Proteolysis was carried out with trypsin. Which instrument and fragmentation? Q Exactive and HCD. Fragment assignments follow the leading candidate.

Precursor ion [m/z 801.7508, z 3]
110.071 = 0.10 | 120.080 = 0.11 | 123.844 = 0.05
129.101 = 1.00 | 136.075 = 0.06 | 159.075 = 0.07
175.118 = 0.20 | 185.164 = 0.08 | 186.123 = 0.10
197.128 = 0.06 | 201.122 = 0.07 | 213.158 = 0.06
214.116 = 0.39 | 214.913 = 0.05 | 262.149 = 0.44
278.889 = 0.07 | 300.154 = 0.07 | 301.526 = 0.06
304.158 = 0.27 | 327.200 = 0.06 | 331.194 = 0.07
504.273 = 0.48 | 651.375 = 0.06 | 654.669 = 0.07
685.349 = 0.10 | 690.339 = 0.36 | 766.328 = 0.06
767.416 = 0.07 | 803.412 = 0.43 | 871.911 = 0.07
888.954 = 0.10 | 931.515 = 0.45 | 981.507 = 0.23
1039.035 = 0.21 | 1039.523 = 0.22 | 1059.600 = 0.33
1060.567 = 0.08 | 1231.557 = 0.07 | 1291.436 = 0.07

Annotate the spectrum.
175.118 (y1+ +R), 262.149 (y2+ +S), 504.273 (y4+ +LE), 690.339 (y6+ +AD), 803.412 (y7+ +L), 931.515 (y8+ +K), 1059.600 (y9+ +K), 651.375 (y11++ +EI), 888.954 (y16++), 981.507 (y18++ +GK), 1039.035 (y19++ +D), 214.116 (b3+ +GGV), 327.200 (b4+ +L), 1231.557 (b13+), 186.123 (a3+), 159.075 (int SA), 185.164 (int VL-CO), 213.158 (int VL), 300.154 (int LAD)

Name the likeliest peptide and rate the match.
GGVLDGKAMSADEIKKLADLESR (confident, 99%)

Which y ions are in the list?
y1, y2, y4, y6, y7, y8, y9, y11, y16, y18 and y19.

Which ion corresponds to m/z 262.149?
For m/z 262.149, the assignment is y2+: the last 2 residues (SR), charge 1+.